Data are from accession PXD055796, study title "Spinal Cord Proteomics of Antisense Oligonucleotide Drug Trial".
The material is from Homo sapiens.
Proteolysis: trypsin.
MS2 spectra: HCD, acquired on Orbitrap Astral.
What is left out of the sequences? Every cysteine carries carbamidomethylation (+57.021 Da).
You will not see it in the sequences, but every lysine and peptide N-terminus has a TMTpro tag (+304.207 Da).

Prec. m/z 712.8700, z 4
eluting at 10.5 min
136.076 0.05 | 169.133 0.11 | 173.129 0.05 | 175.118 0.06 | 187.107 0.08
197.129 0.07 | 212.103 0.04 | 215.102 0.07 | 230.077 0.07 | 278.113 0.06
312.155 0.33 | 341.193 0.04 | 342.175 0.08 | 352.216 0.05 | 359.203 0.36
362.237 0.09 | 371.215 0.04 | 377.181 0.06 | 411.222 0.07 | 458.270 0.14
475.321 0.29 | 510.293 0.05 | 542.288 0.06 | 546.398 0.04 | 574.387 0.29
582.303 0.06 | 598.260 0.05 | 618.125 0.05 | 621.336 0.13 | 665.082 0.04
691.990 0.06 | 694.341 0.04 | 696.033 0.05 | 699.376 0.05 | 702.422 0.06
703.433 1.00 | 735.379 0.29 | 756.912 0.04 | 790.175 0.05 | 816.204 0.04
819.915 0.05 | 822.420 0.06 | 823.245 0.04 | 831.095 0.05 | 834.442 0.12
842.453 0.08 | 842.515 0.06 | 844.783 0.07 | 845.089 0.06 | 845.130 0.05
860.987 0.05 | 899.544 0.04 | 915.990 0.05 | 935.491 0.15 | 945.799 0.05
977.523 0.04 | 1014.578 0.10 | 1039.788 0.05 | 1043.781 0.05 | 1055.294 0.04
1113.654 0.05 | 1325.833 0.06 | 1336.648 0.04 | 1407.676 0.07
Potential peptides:
#1 GLVEPVDVVDNADGTQTVNYVPSR [0.99]
Modified residues: only the fixed ones | Error: -2.3 ppm | Bonds covered: 16 of 23 | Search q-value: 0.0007 | Taxon: Homo sapiens | Neutral mass: 2847.451 Da | Residues the ladder does not order: P5-V6, V9-N11, D13-Q16, P22-S23
Labelled peaks: 136.076 = immonium Y, 169.133 = internal-PV-CO, 175.118 = y1, 187.107 = internal-VD-CO, 197.129 = internal-PV, 215.102 = internal-VD, 230.077 = internal-DN, 278.113 = internal-NY, 312.155 = internal-PVD, 341.193 = y3-H2O, 342.175 = y3-NH3, 359.203 = y3, 362.237 = b1, 377.181 = internal-VNY, 411.222 = internal-PVDV, 458.270 = y4, 475.321 = b2, 510.293 = internal-PVDVV, 546.398 = a3, 574.387 = b3, 621.336 = y5, 703.433 = b4, 735.379 = y6, 834.442 = y7, 899.544 = b6, 935.491 = y8, 1014.578 = b7, 1113.654 = b8, 1336.648 = y12, 1407.676 = y13